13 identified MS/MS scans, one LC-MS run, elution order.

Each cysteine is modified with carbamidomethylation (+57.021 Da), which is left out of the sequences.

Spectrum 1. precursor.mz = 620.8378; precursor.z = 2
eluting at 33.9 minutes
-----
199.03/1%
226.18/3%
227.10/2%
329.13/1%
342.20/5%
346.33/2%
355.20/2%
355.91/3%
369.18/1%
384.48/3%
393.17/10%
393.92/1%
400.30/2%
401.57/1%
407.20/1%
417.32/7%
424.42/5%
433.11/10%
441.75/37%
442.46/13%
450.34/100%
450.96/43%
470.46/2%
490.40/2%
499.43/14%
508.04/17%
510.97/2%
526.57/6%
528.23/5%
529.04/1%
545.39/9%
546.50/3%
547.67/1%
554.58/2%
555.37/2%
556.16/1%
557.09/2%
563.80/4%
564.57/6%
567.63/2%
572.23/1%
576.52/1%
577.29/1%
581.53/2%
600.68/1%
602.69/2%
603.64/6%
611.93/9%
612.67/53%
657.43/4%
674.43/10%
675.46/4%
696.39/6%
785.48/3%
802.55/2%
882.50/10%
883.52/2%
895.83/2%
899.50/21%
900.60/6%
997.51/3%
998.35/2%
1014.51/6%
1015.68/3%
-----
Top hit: LLDPQEKARGN
ID confidence: confident
Mods: none | Chemical formula: C52H89N17O18 | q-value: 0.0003 | Source protein: DUF4170 domain-containing protein (HB770_04820, A0A2L1CUN9) | Position in protein: 72-82 | Protein's organism: Rhizobium leguminosarum | Precursor neutral mass: 1239.661 Da | Residues whose order the peaks leave open: P4-Q5, R9-N11
Labelled peaks:
342.20  b3
346.33  y3
400.30  y4-NH3
417.32  y4
450.34  y8 2+
508.04  y9 2+
528.23  y5-NH3
529.04  y5-NH3 M+1
545.39  y5
546.50  y5 M+1
564.57  y10 2+
611.93  precursor-H2O 2+
612.67  precursor-NH3 2+
657.43  y6-NH3
674.43  y6
675.46  y6 M+1
696.39  b6
785.48  y7-NH3
882.50  y8-NH3
883.52  y8-NH3 M+1
899.50  y8
900.60  y8 M+1
997.51  y9-NH3
1014.51  y9
1015.68  y9 M+1

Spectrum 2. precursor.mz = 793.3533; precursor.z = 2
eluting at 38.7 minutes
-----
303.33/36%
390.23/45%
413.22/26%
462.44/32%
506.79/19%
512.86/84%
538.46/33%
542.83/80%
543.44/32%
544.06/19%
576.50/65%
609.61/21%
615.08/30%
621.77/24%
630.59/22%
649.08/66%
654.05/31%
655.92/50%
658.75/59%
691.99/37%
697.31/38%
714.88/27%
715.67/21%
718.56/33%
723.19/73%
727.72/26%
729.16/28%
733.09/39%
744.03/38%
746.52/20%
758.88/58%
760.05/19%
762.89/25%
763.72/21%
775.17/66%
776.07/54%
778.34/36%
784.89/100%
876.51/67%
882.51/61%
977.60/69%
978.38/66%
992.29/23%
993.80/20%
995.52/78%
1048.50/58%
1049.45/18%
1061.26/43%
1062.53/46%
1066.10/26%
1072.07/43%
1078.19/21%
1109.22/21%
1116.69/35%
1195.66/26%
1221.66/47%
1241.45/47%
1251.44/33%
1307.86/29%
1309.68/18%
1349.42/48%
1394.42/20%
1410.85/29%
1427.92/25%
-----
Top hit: M[+15.9949]DQFATADNTSAAAR
ID confidence: probable
Mods: oxidation on M1 | Chemical formula: C63H100N20O26S | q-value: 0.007 | Source protein: Transcriptional regulator with XRE-family HTH domain (GGE66_006084, A0A7W6YTH2) | Position in protein: 1-15 | Protein's organism: Rhizobium leguminosarum | Precursor neutral mass: 1584.692 Da | Residues whose order the peaks leave open: M1-Q3, A7-N9, T10-R15
Labelled peaks:
538.46  b4
576.50  y6
609.61  b5
876.51  y9
977.60  y10
992.29  b9-H2O
1048.50  y11
1049.45  y11 M+1
1195.66  y12

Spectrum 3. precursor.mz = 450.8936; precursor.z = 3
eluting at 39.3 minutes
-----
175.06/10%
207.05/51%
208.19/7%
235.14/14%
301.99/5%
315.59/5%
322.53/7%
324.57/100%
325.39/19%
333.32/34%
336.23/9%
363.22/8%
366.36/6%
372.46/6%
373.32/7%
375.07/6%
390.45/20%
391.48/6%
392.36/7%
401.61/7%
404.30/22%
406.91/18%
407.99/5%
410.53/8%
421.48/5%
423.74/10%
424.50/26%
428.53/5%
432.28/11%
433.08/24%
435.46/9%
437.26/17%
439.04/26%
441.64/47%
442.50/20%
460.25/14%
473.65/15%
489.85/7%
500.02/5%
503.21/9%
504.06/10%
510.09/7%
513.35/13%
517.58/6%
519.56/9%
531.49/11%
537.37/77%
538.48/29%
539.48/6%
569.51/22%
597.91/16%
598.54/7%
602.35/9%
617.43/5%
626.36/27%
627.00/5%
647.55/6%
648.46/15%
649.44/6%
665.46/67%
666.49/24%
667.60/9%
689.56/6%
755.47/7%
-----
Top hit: RVGGMTSMASPTR
ID confidence: confident
Mods: none | Chemical formula: C53H95N19O18S2 | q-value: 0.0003 | Precursor neutral mass: 1349.659 Da | Residues whose order the peaks leave open: V2-T6, S7-A9, P11-T12
Labelled peaks:
175.06  y1
336.23  b7-H2O 2+
373.32  y3
437.26  b9-H2O 2+
460.25  y4
489.85  b10 2+
513.35  y5-H2O
597.91  y12 2+
602.35  b6

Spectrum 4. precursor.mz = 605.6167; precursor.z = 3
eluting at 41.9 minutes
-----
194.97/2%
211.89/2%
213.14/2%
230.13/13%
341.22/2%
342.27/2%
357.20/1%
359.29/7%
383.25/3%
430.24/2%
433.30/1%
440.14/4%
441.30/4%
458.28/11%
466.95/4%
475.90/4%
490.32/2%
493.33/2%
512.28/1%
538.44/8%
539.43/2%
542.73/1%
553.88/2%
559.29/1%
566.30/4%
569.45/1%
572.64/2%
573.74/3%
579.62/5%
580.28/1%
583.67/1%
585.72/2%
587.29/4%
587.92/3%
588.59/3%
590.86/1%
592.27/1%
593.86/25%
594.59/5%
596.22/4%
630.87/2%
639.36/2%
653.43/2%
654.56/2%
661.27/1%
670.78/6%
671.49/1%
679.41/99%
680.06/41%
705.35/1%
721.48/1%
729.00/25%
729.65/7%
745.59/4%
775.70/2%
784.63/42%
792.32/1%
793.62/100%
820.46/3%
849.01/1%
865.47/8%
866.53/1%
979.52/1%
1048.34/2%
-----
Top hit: TQEVPSGHNPDDYVTR
ID confidence: confident
Mods: none | Chemical formula: C76H115N23O29 | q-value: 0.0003 | Precursor neutral mass: 1813.828 Da | Residues whose order the peaks leave open: T1-Q2, P5-S6, G7-H8, P10-D11, Y13-R16
Labelled peaks:
213.14  b2-NH3
230.13  b2
359.29  b3
430.24  a4
441.30  b4-NH3
458.28  b4
475.90  b9 2+
538.44  y4
539.43  y4 M+1
587.29  y10 2+
639.36  b12 2+
653.43  y5
679.41  y12 2+
729.00  y13 2+
784.63  y14-H2O 2+
793.62  y14 2+
865.47  y7
866.53  y7 M+1
979.52  y8

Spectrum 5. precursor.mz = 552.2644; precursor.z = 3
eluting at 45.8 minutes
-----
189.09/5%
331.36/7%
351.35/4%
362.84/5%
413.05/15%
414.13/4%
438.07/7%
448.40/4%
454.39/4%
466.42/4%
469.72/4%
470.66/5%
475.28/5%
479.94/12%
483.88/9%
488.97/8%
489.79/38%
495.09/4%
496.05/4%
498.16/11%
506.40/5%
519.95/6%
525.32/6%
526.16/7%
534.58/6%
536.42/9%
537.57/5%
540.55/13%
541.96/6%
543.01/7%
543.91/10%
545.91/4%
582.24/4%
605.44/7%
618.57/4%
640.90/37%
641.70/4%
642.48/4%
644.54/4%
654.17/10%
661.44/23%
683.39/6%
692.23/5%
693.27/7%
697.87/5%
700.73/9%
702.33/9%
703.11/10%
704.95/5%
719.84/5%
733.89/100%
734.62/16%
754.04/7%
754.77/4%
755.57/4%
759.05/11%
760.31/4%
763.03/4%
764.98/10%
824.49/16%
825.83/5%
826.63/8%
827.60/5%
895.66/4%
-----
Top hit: STWADKAAYDAQAEK
ID confidence: confident
Mods: none | Chemical formula: C72H107N19O26 | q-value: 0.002 | Source protein: Phosphoenolpyruvate carboxykinase (ATP) (pckA, B5ZV86) | Position in protein: 490-504 | Protein's organism: Rhizobium leguminosarum | Precursor neutral mass: 1653.771 Da | Residues whose order the peaks leave open: S1-T2, D5-K6, D10-A11, Q12-K15
Labelled peaks:
189.09  b2
413.05  y7 2+
448.40  y8 2+
475.28  y4
483.88  y9 2+
489.79  y13 3+
498.16  b9 2+
605.44  y11 2+
640.90  y12 2+
661.44  y6
733.89  y13 2+
760.31  b7
824.49  y7

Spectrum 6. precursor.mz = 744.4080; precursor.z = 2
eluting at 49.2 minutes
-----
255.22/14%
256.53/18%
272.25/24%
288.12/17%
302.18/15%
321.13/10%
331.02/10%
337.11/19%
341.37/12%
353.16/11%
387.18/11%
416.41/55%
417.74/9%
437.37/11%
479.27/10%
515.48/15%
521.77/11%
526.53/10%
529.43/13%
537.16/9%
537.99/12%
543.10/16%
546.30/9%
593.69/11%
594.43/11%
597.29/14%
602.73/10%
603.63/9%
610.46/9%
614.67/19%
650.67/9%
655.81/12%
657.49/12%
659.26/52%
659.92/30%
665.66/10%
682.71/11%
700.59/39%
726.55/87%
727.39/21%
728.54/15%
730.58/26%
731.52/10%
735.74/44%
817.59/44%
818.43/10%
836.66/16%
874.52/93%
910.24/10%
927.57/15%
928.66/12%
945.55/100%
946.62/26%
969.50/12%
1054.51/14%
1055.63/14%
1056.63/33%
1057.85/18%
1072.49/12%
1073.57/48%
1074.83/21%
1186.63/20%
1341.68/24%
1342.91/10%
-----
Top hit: VAMIQAGSGAADRLK
ID confidence: confident
Mods: none | Chemical formula: C62H110N20O20S | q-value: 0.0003 | Precursor neutral mass: 1486.801 Da | Residues whose order the peaks leave open: V1-A2, G9-D12, R13-L14
Labelled peaks:
302.18  b3
387.18  a4
416.41  y3
515.48  a5
543.10  b5
597.29  b6-NH3
659.26  y13 2+
730.58  y7
731.52  y7 M+1
735.74  precursor-H2O 2+
817.59  y8
818.43  y8 M+1
874.52  y9
927.57  y10-H2O
945.55  y10
946.62  y10 M+1
1054.51  b12-H2O
1072.49  b12
1073.57  y11
1186.63  y12
1341.68  b14

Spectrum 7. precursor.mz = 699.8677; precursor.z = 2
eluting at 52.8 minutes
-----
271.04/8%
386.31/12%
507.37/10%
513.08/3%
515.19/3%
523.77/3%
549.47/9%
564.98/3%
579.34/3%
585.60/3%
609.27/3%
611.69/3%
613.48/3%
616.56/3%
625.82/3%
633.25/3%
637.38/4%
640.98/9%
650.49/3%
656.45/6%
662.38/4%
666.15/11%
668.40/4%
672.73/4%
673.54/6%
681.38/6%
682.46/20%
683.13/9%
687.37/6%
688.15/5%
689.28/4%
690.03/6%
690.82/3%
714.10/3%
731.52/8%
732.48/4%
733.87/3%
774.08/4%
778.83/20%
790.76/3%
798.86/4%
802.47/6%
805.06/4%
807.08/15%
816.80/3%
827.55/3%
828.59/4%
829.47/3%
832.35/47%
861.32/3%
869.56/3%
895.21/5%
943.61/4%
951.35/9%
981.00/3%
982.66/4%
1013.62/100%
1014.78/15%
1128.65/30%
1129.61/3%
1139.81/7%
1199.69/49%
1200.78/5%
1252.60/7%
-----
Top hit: AQADPNADTAALLK
ID confidence: confident
Mods: none | Chemical formula: C59H99N17O22 | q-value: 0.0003 | Source protein: Cytochrome c oxidase cbb3-type subunit 2 (GGE66_006815, A0A7X0DXE3) | Position in protein: 185-198 | Protein's organism: Rhizobium leguminosarum | Precursor neutral mass: 1397.721 Da | Residues whose order the peaks leave open: A1-Q2, P5-N6, T9-L13
Labelled peaks:
386.31  b4
507.37  y10 2+
564.98  y11 2+
579.34  b6-H2O
616.56  y6
668.40  b7
731.52  y7
732.48  y7 M+1
802.47  y8
1013.62  y10
1014.78  y10 M+1
1128.65  y11
1129.61  y11 M+1
1199.69  y12
1200.78  y12 M+1
1252.60  b13

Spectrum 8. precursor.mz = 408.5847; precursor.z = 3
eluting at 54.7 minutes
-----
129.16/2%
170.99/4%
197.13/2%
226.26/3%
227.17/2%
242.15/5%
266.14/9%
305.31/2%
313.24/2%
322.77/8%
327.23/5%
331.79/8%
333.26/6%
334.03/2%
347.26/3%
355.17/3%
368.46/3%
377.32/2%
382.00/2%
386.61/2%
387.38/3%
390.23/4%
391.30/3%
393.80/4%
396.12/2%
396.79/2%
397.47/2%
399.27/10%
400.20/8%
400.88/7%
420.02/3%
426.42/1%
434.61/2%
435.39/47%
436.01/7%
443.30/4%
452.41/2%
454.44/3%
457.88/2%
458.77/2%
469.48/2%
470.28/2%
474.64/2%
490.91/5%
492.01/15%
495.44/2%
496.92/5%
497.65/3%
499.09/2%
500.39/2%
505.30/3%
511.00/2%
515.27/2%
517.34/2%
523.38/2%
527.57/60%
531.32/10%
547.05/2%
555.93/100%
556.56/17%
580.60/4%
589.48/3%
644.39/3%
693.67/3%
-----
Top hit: LGALPKLPEGTK
ID confidence: confident
Mods: none | Chemical formula: C56H98N14O16 | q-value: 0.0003 | Precursor neutral mass: 1222.732 Da | Residues whose order the peaks leave open: P5-K6, P8-E9, G10-K12
Labelled peaks:
242.15  b3
266.14  y5 2+
305.31  y3
347.26  b7 2+
355.17  b4
435.39  y8 2+
492.01  y9 2+
527.57  y10 2+
531.32  y5
555.93  y11 2+
644.39  y6

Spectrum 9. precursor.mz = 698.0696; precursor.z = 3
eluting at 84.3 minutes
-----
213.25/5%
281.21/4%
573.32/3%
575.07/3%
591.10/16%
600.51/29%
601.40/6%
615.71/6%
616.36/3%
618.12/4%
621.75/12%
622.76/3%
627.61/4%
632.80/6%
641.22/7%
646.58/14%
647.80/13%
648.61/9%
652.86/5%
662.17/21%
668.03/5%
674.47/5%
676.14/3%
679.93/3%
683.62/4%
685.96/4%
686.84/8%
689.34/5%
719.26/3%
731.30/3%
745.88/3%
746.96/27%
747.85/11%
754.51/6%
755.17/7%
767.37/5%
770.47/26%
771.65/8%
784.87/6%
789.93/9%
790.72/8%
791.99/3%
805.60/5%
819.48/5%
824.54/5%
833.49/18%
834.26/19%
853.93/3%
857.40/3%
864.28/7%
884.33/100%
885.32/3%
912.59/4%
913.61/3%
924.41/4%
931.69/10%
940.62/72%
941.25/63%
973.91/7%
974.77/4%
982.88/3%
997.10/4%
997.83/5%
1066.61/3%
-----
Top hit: VLITSADVLHSWAVPSLGVK
ID confidence: confident
Mods: none | Chemical formula: C97H158N24O27 | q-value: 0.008 | Precursor neutral mass: 2091.187 Da | Residues whose order the peaks leave open: D7-L9, H10-W12, A13-V14, P15-K20
Labelled peaks:
213.25  b2
591.10  y11 2+
600.51  y6
601.40  y6 M+1
662.17  b12 2+
746.96  b14 2+
754.51  y14 2+
770.47  y8
771.65  y8 M+1
789.93  y15 2+
833.49  y16 2+
884.33  y17 2+
912.59  b9
913.61  b9 M+1
931.69  y18-H2O 2+
940.62  y18 2+
997.10  y19 2+

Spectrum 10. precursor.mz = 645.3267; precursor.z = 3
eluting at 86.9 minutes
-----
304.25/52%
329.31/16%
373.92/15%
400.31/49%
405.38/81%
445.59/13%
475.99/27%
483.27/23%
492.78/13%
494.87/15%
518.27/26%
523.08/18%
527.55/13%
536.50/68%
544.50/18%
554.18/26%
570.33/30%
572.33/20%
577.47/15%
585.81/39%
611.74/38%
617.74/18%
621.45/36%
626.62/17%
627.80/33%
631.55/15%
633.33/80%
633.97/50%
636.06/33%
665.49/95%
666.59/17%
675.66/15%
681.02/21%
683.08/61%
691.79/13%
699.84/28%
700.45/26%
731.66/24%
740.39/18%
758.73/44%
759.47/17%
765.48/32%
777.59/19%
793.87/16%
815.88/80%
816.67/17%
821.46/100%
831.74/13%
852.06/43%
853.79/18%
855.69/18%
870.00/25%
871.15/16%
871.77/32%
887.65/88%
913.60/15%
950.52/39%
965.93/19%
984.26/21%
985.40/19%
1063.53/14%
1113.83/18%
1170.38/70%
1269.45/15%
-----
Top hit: AAADAGLSTLIEGVEMTER
ID confidence: confident
Mods: none | Chemical formula: C80H136N22O31S | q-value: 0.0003 | Source protein: Protein GrpE (grpE, A0A4R0BTK1) | Position in protein: 107-125 | Protein's organism: Rhizobium leguminosarum | Precursor neutral mass: 1932.958 Da | Residues whose order the peaks leave open: A1-D4, G6-L7, S8-L10, E18-R19
Labelled peaks:
304.25  y2
329.31  b4
400.31  b5
405.38  y3
475.99  y8 2+
492.78  b11 2+
518.27  y4-H2O
536.50  y4
570.33  b7
585.81  b13 2+
626.62  b14-H2O 2+
665.49  y5
666.59  y5 M+1
683.08  y12 2+
699.84  b15 2+
765.48  b16 2+
815.88  b17 2+
821.46  y7
871.77  b18-H2O 2+ or b10
950.52  y8
1063.53  y9
1113.83  b12

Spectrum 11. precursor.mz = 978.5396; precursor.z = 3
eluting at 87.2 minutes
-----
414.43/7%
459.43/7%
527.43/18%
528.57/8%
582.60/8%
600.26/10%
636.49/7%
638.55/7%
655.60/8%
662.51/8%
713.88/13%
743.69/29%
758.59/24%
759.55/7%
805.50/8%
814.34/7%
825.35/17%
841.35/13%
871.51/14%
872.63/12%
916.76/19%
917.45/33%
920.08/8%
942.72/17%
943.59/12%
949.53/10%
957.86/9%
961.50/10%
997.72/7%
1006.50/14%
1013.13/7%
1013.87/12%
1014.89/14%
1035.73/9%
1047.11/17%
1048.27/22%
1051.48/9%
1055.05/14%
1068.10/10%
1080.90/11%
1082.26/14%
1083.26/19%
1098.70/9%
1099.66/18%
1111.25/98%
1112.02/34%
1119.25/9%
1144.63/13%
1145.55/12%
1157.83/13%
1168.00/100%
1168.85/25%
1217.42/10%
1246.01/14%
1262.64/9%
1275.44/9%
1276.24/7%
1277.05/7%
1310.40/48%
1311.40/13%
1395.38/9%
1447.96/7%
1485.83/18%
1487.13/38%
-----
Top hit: SVKEGVIGATSQQYPLMMAALGIEAIKK
ID confidence: confident
Mods: none | Chemical formula: C130H221N33O39S2 | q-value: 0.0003 | Precursor neutral mass: 2932.597 Da | Residues whose order the peaks leave open: S1-V2, G8-A9, T10-Q12, Q13-Y14, P15-L16, G22-E24, A25-K28
Labelled peaks:
459.43  y4
600.26  b6
638.55  y12 2+
743.69  y14 2+
758.59  y7
759.55  y7 M+1
841.35  b9
871.51  y8
916.76  y26 3+
942.72  y9
943.59  y9 M+1
1013.87  y10
1047.11  y19 2+
1111.25  y21 2+
1144.63  y11
1145.55  y11 M+1
1157.83  b12
1168.00  y22 2+
1217.42  y23 2+
1246.01  y24 2+
1310.40  y25 2+
1485.83  y14

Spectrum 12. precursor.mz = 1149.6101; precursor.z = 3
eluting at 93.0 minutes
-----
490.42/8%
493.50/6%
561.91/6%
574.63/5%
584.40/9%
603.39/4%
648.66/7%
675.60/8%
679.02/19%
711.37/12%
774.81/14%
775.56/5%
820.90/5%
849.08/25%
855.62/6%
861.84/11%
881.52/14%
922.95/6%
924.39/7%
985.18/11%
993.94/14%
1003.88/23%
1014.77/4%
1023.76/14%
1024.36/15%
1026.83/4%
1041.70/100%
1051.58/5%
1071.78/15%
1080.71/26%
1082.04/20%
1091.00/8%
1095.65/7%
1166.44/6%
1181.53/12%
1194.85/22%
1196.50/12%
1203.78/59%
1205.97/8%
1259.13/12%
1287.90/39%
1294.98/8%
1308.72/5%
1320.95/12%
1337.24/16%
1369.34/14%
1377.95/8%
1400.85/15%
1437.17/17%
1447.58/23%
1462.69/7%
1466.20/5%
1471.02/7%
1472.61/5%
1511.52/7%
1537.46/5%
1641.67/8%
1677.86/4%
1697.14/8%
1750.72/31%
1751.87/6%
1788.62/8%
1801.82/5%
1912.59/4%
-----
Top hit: LLAGETPKAEM[+15.9949]TLYDTPAQLFVPAVVTAENLK
ID confidence: probable
Mods: oxidation on M11 | Chemical formula: C156H252N36O49S | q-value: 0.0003 | Source protein: Substrate-binding domain-containing protein (GFL91_19250, A0A4R0BVA6) | Position in protein: 293-324 | Protein's organism: Rhizobium leguminosarum | Precursor neutral mass: 3445.808 Da | Residues whose order the peaks leave open: L1-A9, E10-T16, P17-Q19, F21-V22, P23-V25, A28-E29, N30-K32
Labelled peaks:
574.63  y5
675.60  y6
774.81  y7
849.08  y16 2+
855.62  y8-H2O
881.52  b9
1024.36  b19 2+
1041.70  y10
1071.78  b20-H2O 2+
1080.71  b20 2+
1194.85  b22-H2O 2+
1203.78  b22 2+
1287.90  y12 or b24 2+
1337.24  b25 2+
1377.95  b26-H2O 2+
1400.85  y13
1437.17  b27 2+
1537.46  b29 2+
1697.14  y16
1750.72  b16
1751.87  b16 M+1

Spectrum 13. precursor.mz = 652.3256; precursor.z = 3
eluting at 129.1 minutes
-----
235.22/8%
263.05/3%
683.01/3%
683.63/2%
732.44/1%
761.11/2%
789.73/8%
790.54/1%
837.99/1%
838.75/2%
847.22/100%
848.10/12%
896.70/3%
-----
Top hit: YVDGGVAAVASTDFRDSPK
ID confidence: probable
Mods: none | Chemical formula: C85H131N23O30 | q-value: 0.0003 | Precursor neutral mass: 1953.955 Da | Residues whose order the peaks leave open: Y1-V2, G4-V6, A7-K19
Labelled peaks:
235.22  a2
263.05  b2
683.01  y13 2+
789.73  y16 2+
847.22  y17 2+

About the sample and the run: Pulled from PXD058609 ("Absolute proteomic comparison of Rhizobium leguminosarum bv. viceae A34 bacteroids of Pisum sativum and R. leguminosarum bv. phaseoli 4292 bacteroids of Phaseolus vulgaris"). Bacteroid proteomes of near isogenic Rhizobium leguminosarum strains were compared between pea nodules (bv. viciae A34) and common bean nodules (bv. phaseoli 4292). Absolute protein abundance was measured with a Hi3 spike-in standard, using three biological replicates each run three times. Conditions of this sample: material: root nodule bacteroids. The enzyme used for digestion was trypsin. Fragment spectra were generated by CID and measured on LTQ Orbitrap. The fragment scans are low resolution (about ±0.5 m/z).